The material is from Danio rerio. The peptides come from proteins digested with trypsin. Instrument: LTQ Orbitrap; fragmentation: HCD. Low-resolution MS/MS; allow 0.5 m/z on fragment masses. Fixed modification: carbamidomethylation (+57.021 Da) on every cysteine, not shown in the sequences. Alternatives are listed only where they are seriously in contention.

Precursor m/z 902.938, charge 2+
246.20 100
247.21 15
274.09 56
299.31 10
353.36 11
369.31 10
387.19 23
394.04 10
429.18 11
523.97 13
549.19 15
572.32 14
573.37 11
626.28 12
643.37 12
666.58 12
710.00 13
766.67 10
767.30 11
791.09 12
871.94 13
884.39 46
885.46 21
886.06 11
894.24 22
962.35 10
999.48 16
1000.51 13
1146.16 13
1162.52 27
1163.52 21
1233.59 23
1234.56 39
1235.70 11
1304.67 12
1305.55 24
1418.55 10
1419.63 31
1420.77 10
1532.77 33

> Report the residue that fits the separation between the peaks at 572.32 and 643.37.
The observed gap, 71.05, agrees with the residue mass of alanine (A), 71.04.

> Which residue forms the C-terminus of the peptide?
Residue: lysine (K).

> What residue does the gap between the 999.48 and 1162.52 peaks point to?
The interval measures 163.04 and matches tyrosine (Y), residue mass 163.06.

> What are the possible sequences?
CILNAAYDTGFRFEK
Reliability: almost certain
Lower-ranked matches: none close

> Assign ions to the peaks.
a(2) (246.20) | b(2) (274.09) | b(3)-H2O (369.31) | b(3) (387.19) | b(5) (572.32) | b(6)-NH3 (626.28) | b(6) (643.37) | y(12) 2+ (710.00) | y(13) 2+ (766.67) | y(7) (884.39) | y(7) M+1 (885.46) | precursor-H2O 2+ (894.24) | y(8) (999.48) | y(9) (1162.52) | y(9) M+1 (1163.52) | y(10) (1233.59) | y(11) (1304.67) | y(12) (1418.55)

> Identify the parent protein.
Vitellogenin 6 precursor (vtg6, A0A8M1NG90), residues 1293 to 1307.

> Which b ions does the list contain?
b2, b3, b5 and b6.

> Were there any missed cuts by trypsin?
Uncut after R12; total 1.

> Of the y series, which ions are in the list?
y7, y8, y9, y10, y11, y12 and y13.